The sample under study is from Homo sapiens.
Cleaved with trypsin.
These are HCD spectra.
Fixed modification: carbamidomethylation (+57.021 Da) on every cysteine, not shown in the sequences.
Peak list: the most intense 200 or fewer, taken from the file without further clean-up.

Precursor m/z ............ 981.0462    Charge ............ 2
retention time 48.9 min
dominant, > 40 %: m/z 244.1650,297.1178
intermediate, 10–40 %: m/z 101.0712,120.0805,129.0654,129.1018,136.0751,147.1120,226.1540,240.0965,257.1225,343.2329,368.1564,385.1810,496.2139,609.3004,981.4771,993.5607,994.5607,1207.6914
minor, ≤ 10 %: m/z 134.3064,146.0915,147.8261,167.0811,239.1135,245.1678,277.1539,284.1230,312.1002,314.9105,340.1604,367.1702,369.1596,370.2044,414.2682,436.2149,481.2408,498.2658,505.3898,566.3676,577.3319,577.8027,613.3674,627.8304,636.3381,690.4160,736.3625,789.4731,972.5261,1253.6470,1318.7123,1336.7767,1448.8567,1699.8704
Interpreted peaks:
* 147.1120 = y1
* 244.1650 = y2
* 343.2329 = y3
* 414.2682 = y4
* 577.3319 = y5
* 690.4160 = y6
* 789.4731 = y7
* 993.5607 = y9
* 1207.6914 = y11
* 1448.8567 = y13
* 257.1225 = b2
* 385.1810 = b4
* 129.1018 = y1-H2O
* 226.1540 = y2-H2O
* 239.1135 = b2-H2O
* 240.0965 = b2-NH3
* 297.1178 = b3-NH3
* 367.1702 = b4-H2O
* 368.1564 = b4-NH3
* 496.2139 = b5-NH3
* 609.3004 = b6-NH3
* 736.3625 = b7-H2O
* 1253.6470 = b12-H2O
* 101.0712 = a1
* 972.5261 = precursor-NH3^2
* 129.0654 = internal GA
* 277.1539 = internal LY
* 370.2044 = internal QLQ
* 120.0805 = Imm-F
* 136.0751 = Imm-Y
* 245.1678 = y2 isotope
* 369.1596 = b4-NH3 isotope
* 994.5607 = y9 isotope
ID: QQGAQLQTIGFVLYAVPK
Confidence: secure
Formula: C91H145N23O25
Theoretical neutral mass: 1960.0782 Da
Error: -0.2 ppm
Bond coverage: 12 of 17
Source protein: Calpain-11 (CAPN11, Q9UMQ6)
Observed mass: 1960.078 Da
Order not fixed by the main ion series: G3-A4, L6-Q7, T8-I9, G10-F11